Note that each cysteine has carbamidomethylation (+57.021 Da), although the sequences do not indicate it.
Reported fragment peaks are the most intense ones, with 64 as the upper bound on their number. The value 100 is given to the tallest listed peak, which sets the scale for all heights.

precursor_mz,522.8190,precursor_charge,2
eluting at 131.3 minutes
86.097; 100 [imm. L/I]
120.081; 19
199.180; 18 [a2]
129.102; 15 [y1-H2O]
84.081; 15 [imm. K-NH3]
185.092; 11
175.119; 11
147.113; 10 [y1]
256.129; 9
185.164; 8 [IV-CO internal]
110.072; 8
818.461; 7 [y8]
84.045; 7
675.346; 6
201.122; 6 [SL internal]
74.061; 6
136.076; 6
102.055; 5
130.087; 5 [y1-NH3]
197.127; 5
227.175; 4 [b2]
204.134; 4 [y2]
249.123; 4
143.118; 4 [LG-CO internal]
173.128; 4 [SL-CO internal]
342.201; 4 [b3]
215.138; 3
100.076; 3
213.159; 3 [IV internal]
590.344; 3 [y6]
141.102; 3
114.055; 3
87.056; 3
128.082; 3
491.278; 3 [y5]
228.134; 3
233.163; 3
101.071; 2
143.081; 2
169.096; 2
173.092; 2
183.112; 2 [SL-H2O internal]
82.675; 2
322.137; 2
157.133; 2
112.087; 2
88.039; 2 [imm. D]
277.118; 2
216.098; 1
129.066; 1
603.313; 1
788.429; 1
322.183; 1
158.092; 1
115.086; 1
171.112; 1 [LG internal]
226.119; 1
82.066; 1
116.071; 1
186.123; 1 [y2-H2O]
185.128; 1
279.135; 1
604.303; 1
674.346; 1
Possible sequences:
1. LLDIVSSLGK, probability 0.99
Modified residues: none | Molecular formula: C47H85N11O15 | Precursor error: +0.8 ppm | Backbone bonds with an ion: 6 of 9 | Protein: Beta-hexosaminidase (HEXA, H0Z1F8) | Location: 438-447 | Taxon: Taeniopygia guttata

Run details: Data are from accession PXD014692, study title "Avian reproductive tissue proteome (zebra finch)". The material is from Taeniopygia guttata. Sample conditions: run type: fraction series; extract: RIPA buffer protein extract, SDS-PAGE in-gel tryptic digest. The protease here was trypsin. These are HCD spectra acquired on Q Exactive.